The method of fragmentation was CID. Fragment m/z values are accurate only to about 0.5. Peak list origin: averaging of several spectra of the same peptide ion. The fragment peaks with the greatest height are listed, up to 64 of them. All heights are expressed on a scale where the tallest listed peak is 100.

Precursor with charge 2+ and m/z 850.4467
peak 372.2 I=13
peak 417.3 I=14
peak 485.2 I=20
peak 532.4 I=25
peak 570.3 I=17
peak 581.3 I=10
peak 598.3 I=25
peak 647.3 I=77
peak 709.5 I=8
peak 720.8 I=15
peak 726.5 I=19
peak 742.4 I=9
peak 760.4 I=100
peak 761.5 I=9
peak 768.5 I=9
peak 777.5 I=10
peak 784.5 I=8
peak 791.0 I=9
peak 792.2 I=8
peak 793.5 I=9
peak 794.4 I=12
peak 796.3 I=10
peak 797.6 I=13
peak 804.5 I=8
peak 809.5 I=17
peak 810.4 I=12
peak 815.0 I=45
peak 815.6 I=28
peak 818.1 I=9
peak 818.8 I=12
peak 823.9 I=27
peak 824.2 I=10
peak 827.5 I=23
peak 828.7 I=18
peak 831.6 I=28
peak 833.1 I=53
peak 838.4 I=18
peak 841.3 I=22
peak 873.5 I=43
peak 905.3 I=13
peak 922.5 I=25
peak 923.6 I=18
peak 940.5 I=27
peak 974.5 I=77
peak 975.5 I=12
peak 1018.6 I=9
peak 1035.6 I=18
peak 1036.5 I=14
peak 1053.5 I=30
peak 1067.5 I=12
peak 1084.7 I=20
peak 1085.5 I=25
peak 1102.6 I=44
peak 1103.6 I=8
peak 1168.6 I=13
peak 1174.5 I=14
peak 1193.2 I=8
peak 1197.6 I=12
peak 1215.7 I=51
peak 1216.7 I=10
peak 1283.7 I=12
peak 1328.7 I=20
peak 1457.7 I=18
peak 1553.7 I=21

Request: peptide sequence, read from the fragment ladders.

Precursor neutral mass is 1698.879 Da (m/z 850.4467, charge state 2+).

y ladder (C-terminus first), start = water + proton (19.018):
y 417.3: +398.3 = a gap that this step does not resolve
y 532.4: +115.1 = D
y 647.3: +114.9 = D
y 760.4: +113.1 = L/I
y 873.5: +113.1 = L/I
y 974.5: +101.0 = T
y 1102.6: +128.1 = K/Q
y 1215.7: +113.1 = L/I
y 1328.7: +113.0 = L/I
y 1457.7: +129.0 = E
From the end of the y ladder to the whole peptide (MH+): 242.2 = a gap that could be E + L/I, or K/Q + N

Reading from the N-terminal end, the b series starts at a proton (1.007):
b 372.2: +371.2 = a gap that this step does not resolve
b 485.2: +113.0 = L/I
b 598.3: +113.1 = L/I
b 726.5: +128.2 = K/Q
b 827.5: +101.0 = T
b 940.5: +113.0 = L/I
b 1053.5: +113.0 = L/I
b 1168.6: +115.1 = D
b 1283.7: +115.1 = D
b 1553.7: +270.0 = a gap that could be N + R
Difference between MH+ less water and the last b ion: 128.2 = K/Q

Together the steps give [242.2 Da]ELL(K/Q)TLLDD[270.0 Da](K/Q), with each open stretch written as its mass. I and L are not distinguished.

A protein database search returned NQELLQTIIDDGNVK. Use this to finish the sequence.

Gap 242.2 -> NQ (242.102)
Gap 270.0 -> GNV (270.133)
Calculated mass 1698.879 Da; observed 1698.879 Da.

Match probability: 99%
Fragment assignments: 372.2: b3; 417.3: y4; 485.2: b4; 532.4: y5; 570.3: a5; 581.3: b5-NH3; 598.3: b5; 647.3: y6; 726.5: b6; 742.4: y7-H2O; 760.4: y7; 761.5: y7 isotope; 793.5: y14++; 809.5: b7-H2O; 827.5: b7; 841.3: parent-H2O++; 873.5: y8; 922.5: b8-H2O; 923.6: b8-H2O isotope; 940.5: b8; 974.5: y9; 975.5: y9 isotope; 1035.6: b9-H2O; 1036.5: b9-H2O isotope; 1053.5: b9; 1085.5: y10-NH3; 1102.6: y10; 1103.6: y10 isotope; 1168.6: b10; 1197.6: y11-H2O; 1215.7: y11; 1216.7: y11 isotope; 1283.7: b11; 1328.7: y12; 1457.7: y13; 1553.7: b14